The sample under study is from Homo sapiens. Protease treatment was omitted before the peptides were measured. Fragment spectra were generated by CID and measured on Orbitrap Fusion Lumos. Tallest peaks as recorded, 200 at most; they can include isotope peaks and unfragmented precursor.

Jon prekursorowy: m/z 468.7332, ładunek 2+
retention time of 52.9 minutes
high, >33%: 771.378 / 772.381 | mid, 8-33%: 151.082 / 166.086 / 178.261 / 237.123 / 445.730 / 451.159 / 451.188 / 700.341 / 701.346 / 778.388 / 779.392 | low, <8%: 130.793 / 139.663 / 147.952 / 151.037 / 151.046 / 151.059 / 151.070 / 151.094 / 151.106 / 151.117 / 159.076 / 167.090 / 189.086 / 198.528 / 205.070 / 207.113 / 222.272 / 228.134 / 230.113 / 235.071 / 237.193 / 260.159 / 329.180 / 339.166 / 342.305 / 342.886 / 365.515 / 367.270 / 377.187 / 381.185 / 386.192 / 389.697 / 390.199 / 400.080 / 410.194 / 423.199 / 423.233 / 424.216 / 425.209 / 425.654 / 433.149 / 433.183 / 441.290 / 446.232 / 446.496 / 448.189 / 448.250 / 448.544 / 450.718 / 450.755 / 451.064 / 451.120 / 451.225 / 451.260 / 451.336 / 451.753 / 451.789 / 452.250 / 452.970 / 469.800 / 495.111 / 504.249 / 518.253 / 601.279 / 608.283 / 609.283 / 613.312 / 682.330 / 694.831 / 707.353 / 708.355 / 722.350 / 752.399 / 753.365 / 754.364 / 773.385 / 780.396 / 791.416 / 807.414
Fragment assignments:
y1: 166.09
y2: 237.12
y5: 608.28
y6: 707.35
y7: 778.39
y7++: 389.70
b2: 159.08
b3: 230.11
b4: 329.18
b7: 700.34
b8: 771.38
b8++: 386.19
b7-H2O: 682.33
b8-H2O: 753.37
b8-H2O++: 377.19
y1 13C: 167.09
y7++ 13C: 390.20
b7 13C: 701.35
y6 13C: 708.36
b8-H2O 13C: 754.36
b8 13C: 772.38
b8 13C2: 773.39
y7 13C: 779.39
y7 13C2: 780.40
Best match: SAAVHSFAF
Posterior probability: 99%
Mods: none
Chemical formula: C44H61N11O12
Share of listed intensity explained: 60%
Taxon: Homo sapiens